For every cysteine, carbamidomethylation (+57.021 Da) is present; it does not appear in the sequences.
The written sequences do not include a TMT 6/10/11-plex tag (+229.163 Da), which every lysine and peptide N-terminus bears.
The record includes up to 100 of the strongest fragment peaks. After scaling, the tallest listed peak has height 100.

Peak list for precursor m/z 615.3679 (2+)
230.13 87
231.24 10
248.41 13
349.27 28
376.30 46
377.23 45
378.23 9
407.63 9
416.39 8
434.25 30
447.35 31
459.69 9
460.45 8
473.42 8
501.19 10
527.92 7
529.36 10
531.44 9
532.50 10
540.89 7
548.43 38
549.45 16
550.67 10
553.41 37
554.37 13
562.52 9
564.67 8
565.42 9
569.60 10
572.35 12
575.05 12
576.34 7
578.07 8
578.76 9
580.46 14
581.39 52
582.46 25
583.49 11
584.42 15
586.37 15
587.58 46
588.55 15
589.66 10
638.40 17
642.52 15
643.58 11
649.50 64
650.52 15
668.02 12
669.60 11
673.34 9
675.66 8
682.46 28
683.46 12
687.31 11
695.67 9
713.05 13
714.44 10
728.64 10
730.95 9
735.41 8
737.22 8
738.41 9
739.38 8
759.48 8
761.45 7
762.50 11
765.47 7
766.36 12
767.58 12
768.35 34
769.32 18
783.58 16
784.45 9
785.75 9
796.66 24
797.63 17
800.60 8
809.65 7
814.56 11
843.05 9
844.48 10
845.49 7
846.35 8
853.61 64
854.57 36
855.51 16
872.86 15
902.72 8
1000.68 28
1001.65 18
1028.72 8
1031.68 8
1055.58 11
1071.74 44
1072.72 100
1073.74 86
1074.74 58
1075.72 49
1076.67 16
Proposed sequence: FGFTTAK
Estimated probability: 0.99
PTMs: only the fixed ones
Formula: C53[13C]8H94N10[15N]2O14
Monoisotopic mass: 1228.7222 Da
Mass error: -0.7 ppm
Explained intensity: 29%
Bond coverage: 6 of 6
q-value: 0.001
Organism: Pelagomonas calceolata
Observed mass: 1228.721 Da
What each peak is:
y4	649.50
y6	853.61
b3	581.39
y1	376.30
y3	548.43
a3	553.41
y2	447.35
b2	434.25
b4	682.46
a1	349.27
b3 iso1	582.46
y5	796.66
y3 iso1	549.45
b5	783.58
y4 iso1	650.52
b4 iso1	683.46
y3-NH3	531.44
b5 iso1	784.45
b2-H2O	416.39
b5-H2O	765.47

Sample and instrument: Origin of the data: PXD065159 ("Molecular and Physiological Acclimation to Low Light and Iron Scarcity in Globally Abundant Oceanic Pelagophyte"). Organism(s): Pelagomonas calceolata. Sample conditions: strain: CCMP1756; material: cells; medium: Aquil synthetic seawater; mixed conditions: iron replete, deplete and resupply at high and low light, day and night, plus pooled reference; fraction: 10. Digestion of the proteins employed trypsin. MS/MS on LTQ Orbitrap Velos, fragmentation by CID. Fragment m/z values are accurate only to about 0.5.